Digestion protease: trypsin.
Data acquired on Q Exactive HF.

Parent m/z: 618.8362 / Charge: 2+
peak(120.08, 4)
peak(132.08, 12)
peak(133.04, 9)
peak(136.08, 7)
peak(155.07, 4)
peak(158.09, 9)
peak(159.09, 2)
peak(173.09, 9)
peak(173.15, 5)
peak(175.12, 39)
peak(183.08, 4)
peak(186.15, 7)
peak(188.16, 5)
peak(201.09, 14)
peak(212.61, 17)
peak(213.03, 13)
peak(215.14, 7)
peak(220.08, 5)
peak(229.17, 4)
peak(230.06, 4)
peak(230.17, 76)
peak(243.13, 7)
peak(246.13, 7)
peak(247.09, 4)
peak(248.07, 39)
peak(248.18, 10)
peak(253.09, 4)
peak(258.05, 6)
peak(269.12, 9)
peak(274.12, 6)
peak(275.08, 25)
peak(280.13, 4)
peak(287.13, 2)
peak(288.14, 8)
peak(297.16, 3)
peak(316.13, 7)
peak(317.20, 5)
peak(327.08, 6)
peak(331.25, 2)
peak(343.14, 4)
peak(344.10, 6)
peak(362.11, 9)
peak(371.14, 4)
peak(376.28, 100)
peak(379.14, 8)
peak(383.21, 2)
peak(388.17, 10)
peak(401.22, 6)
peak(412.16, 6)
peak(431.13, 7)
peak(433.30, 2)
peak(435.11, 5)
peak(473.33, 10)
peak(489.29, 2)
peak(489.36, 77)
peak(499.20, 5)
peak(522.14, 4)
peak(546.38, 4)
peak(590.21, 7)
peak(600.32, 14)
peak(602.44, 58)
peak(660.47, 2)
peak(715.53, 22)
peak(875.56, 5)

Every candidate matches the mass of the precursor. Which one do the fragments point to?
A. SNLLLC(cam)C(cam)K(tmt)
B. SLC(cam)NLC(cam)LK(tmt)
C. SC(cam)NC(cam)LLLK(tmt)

Best fit: C
b and y ion matches: 1 for A, 2 for B and 8 for C.

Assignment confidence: 99%
Fragment matches: 376.28 y1; 489.36 y2; 602.44 y3; 715.53 y4; 875.56 y5; 248.07 b2; 362.11 b3; 522.14 b4; 230.06 b2-H2O; 344.10 b3-H2O; 220.08 a2; 246.13 internal C(cam)L-CO; 247.09 internal C(cam)N-CO; 274.12 internal C(cam)L; 275.08 internal C(cam)N; 388.17 internal NC(cam)L; 435.11 internal C(cam)NC(cam); 133.04 imm C(cam); 230.17 intact tag